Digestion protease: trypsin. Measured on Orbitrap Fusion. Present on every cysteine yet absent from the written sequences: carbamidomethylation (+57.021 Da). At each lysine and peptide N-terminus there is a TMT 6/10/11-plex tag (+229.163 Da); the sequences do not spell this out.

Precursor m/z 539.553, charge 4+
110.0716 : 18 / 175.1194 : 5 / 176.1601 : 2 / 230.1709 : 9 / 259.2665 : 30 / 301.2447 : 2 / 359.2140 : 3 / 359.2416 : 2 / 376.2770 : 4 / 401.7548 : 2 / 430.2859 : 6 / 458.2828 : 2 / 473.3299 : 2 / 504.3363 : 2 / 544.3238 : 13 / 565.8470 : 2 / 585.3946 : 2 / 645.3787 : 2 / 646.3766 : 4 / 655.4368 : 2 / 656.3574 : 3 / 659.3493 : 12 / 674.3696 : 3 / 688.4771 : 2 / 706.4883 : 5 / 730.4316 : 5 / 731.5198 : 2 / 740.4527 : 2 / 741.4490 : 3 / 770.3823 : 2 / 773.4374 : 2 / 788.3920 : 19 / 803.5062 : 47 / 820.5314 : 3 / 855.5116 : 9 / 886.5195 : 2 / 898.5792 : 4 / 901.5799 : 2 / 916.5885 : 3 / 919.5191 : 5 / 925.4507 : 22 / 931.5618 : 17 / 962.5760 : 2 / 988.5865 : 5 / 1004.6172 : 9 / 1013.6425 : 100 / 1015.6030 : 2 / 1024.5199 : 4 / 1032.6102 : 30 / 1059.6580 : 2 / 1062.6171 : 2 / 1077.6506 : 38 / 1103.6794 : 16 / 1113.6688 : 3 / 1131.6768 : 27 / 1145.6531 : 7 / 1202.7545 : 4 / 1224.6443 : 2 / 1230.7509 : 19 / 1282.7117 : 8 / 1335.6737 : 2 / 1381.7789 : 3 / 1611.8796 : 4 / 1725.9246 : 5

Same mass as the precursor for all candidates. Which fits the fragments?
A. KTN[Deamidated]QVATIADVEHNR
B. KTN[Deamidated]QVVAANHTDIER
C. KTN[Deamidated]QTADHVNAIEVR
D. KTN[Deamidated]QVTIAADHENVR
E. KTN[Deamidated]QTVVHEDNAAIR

E

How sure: 0.95
Peak annotations:
mz,ion
175.1194,y1
359.2416,y3
544.3238,y5
659.3493,y6
788.3920,y7
925.4507,y8
1024.5199,y9
1224.6443,y11
688.4771,b2
803.5062,b3
931.5618,b4
1032.6102,b5
1131.6768,b6
1230.7509,b7
1611.8796,b10
1725.9246,b11
770.3823,y7-H2O
1335.6737,y12-NH3
1113.6688,b6-H2O
1004.6172,a5
1103.6794,a6
1202.7545,a7
110.0716,H immonium
230.1709,intact tag